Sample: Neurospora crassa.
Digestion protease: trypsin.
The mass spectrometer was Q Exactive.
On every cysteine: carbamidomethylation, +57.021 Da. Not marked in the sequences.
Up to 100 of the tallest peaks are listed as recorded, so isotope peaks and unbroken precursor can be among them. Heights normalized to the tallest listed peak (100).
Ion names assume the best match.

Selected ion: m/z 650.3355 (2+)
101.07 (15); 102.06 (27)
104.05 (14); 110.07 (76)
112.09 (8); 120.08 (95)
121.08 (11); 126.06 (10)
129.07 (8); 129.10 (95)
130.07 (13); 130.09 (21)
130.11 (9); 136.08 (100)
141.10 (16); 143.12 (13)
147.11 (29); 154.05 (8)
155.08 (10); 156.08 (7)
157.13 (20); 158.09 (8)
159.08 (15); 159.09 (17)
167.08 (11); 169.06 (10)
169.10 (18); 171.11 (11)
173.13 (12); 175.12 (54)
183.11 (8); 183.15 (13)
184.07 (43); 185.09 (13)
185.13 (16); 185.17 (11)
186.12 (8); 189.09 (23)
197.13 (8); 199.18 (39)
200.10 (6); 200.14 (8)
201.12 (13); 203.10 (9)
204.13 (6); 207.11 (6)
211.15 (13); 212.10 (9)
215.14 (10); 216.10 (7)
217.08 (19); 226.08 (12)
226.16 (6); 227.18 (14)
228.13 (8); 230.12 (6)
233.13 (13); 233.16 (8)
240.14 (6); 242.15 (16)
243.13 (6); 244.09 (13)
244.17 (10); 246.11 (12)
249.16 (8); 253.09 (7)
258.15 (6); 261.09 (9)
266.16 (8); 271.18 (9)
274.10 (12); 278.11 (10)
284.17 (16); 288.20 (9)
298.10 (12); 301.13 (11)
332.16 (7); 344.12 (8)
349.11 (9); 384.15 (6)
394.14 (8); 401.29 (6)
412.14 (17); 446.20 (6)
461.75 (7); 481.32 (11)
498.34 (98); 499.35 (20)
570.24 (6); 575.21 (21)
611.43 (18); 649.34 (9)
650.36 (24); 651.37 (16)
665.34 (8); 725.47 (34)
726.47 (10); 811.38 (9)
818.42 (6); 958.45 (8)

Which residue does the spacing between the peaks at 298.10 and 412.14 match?
Gap: 114.04 | Match: asparagine (N) | Residue mass: 114.04

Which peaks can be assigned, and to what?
[(175.12, "y1 +R"), (288.20, "y2 +L"), (401.29, "y3 +L"), (498.34, "y4 +P"), (611.43, "y5 +I"), (725.47, "y6 +N"), (169.06, "b2 +(-17.03)-QG"), (298.10, "b3 +E"), (412.14, "b4 +N"), (575.21, "b5 +Y"), (158.09, "y1-NH3"), (271.18, "y2-NH3"), (481.32, "y4-NH3"), (394.14, "b4-H2O"), (384.15, "a4"), (101.07, "immonium Q"), (102.06, "immonium E"), (112.09, "immonium R-NH3"), (136.08, "immonium Y"), (499.35, "y4 isotope"), (726.47, "y6 isotope")]

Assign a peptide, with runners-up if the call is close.
1) (-17.03)-QGENYNIPLLR	99%

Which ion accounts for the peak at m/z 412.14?
What appears at m/z 412.14 is b4, namely the first 4 residues (QGEN), charge 1+.

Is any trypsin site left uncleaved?
It has none.

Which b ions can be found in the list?
b2, b3, b4 and b5.